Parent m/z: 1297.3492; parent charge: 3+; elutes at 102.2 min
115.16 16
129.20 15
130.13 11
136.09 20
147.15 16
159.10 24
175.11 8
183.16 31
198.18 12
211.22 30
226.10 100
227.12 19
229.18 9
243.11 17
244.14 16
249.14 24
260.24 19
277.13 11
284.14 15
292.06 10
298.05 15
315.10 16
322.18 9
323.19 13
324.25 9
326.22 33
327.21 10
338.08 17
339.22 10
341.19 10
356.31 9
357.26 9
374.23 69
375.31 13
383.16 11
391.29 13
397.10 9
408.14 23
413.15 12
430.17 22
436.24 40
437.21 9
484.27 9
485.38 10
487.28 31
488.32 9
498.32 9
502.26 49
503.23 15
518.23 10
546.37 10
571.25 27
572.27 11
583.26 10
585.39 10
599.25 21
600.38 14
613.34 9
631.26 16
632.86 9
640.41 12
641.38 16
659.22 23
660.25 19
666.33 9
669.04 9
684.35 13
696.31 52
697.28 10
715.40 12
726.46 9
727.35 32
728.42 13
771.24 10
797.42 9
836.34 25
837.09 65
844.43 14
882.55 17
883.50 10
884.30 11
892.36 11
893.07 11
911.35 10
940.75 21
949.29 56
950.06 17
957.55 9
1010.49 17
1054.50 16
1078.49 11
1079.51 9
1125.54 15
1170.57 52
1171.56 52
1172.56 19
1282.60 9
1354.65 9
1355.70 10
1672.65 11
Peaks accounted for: y1 147.15 | y2 260.24 | y3 374.23 | y4 487.28 | y6 715.40 | y7 844.43 | y10 1170.57 | y16(2+) 949.29 | y18(2+) 1054.50 | b2 277.13 | b6 659.22 | b8 884.30 | b12 1354.65 | b15(2+) 892.36 | y2-NH3 243.11 | y3-NH3 357.26 | b4-H2O 413.15 | b6-H2O 641.38 | a2 249.14 | immonium Y 136.09 | immonium W 159.10 | y3 iso1 375.31 | y4 iso1 488.32
Best candidate: YIGPEVPKEDLIWQDPLPQPLYQPTQEDIINLK - very strong, 99%
Precursor neutral mass: 3889.026 Da; Residues whose order the peaks leave open: Y1-I2, G3-V6, P7-K8, E9-I12, W13-D15, P16-L17, P18-Q23, P24-Q26, D28-I29

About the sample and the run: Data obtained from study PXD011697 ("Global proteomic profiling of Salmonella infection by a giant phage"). This sample is of Salmonella phage SPN3US origin. Sample details: material: cells; medium: M9CA medium with glucose. Cleaved with trypsin. What were the spectra measured on? Orbitrap Fusion Lumos. Fragments were measured at unit resolution, so match them within 0.5 m/z.